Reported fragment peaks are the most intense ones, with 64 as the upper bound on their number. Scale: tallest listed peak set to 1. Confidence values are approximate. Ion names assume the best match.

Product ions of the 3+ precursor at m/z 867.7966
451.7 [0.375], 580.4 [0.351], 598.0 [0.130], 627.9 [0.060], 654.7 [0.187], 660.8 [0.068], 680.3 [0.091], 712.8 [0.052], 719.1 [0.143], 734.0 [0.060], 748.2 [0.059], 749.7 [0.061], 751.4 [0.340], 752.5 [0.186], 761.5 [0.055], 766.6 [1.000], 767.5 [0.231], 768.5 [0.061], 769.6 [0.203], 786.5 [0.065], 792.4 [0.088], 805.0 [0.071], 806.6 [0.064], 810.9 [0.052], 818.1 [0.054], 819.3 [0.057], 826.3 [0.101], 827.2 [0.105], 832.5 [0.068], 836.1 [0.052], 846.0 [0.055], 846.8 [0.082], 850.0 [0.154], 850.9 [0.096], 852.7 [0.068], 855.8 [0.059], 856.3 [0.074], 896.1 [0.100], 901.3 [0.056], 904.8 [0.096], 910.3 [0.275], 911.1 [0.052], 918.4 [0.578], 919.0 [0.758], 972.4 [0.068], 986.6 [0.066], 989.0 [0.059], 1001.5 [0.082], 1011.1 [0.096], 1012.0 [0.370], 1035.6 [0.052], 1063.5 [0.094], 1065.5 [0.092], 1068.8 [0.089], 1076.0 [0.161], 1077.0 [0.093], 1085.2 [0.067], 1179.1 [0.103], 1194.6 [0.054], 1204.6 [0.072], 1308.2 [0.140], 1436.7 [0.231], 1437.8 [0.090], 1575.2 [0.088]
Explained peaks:
- 451.7: y(1)
- 580.4: y(2)
- 766.6: y(3)
- 680.3: b(3)
- 751.4: b(4)
- 1063.5: b(7)
- 1194.6: b(8)
- 598.0: b(8)++
- 654.7: b(9)++
- 1436.7: b(10)
- 719.1: b(10)++
- 918.4: b(13)++
- 1012.0: b(14)++
- 1035.6: a(7)
- 1076.0: y(15)++ or b(15)++
- 752.5: b(4) isotope
- 767.5: y(3) isotope
- 1437.8: b(10) isotope
Assignment: (tmtpro)-FVEAPSQMLENWVWEK(tmtpro)
Probability correct: 0.99
Matched intensity: 51%; Bond coverage: 9 of 15; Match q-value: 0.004; Protein: Thimet oligopeptidase (Thop1, Q8C1A5); Residues: 500-515; Neutral mass: 2600.368 Da

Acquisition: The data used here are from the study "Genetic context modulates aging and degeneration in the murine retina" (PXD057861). Sample from Mus musculus. Experimental condition: material: retina; mixed conditions: nine mouse strains at 4, 12 and 18 months, both sexes, plus pooled carrier channel. Proteolysis: trypsin. How were the spectra acquired? On Orbitrap Eclipse, using CID. Fragments were measured at unit resolution, so match them within 0.5 m/z.